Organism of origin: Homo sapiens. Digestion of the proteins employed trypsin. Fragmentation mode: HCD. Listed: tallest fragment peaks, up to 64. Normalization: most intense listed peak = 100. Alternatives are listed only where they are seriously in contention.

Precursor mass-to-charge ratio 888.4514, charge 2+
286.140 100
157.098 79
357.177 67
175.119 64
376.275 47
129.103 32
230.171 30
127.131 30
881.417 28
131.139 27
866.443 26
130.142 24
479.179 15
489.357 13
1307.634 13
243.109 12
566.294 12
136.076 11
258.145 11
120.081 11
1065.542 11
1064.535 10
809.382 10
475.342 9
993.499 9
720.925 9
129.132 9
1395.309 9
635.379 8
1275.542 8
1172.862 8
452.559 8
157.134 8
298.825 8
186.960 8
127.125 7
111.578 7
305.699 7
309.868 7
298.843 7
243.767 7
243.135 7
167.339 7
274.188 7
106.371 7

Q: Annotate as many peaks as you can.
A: 175.119 y1 +R, 274.188 y2 +V, 566.294 y4 +YE, 809.382 y6 +NE, 993.499 y8 +IA, 1064.535 y9 +A, 157.098 b1 +[Carbamyl]-I, 286.140 b2 +E, 357.177 b3 +A, 129.103 a1, 258.145 a2, 243.109 internal-NQ, 136.076 immonium Y, 1065.542 y9 isotope

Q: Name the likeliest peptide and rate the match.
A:
- [Carbamyl]-IEAINQAIANEYEVR [99%]

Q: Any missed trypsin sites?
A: Zero.

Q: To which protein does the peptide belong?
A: Protein FAM98A (FAM98A, Q8NCA5), residues 204 to 218.

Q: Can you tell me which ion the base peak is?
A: For m/z 286.140, the assignment is b2: the first 2 residues (IE), charge 1+.